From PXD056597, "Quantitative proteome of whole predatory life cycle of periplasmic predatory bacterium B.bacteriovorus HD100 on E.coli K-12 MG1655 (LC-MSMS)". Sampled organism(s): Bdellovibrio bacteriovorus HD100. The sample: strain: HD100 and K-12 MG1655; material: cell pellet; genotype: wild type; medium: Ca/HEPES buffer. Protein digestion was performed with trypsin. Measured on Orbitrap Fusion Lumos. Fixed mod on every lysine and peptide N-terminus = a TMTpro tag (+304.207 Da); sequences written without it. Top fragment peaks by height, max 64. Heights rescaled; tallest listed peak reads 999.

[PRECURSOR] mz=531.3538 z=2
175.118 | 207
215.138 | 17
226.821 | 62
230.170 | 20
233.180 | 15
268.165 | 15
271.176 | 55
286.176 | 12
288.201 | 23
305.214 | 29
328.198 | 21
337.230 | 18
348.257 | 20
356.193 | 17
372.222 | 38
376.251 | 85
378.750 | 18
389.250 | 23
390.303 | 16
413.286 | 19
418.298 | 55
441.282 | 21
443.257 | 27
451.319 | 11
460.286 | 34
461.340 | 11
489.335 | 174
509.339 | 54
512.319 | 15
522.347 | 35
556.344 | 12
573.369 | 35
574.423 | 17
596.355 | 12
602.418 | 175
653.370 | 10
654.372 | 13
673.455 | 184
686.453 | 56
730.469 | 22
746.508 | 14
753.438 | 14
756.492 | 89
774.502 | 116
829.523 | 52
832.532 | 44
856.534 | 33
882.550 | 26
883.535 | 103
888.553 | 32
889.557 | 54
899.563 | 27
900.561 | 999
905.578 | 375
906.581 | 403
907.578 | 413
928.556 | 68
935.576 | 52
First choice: ALIATIR, highly likely
Elemental formula: C42[13C]7H89N11[15N]2O12
Calculated mass: 1060.6929 Da
Mass error: +0.1 ppm
Intensity explained: 32%
Bond coverage: 6 of 6
From protein: Dihydrolipoamide acetyltransferase component of pyruvate dehydrogenase complex (pdhC, Q6MPR6)
Organism: Bdellovibrio bacteriovorus
Annotated peaks: 175.12 y1 | 268.17 IAT-18 internal | 271.18 y2-17 | 286.18 IAT internal | 288.20 y2 | 305.21 intact tag | 348.26 a1 | 372.22 y3-17 | 376.25 b1 | 389.25 y3 | 443.26 y4-17 | 460.29 y4 | 461.34 a2 | 489.34 b2 | 522.35 p-18^2+ | 556.34 y5-17 | 573.37 y5 | 574.42 a3 | 602.42 b3 | 673.46 b4 | 686.45 y6 | 746.51 a5 | 756.49 b5-18 | 774.50 b5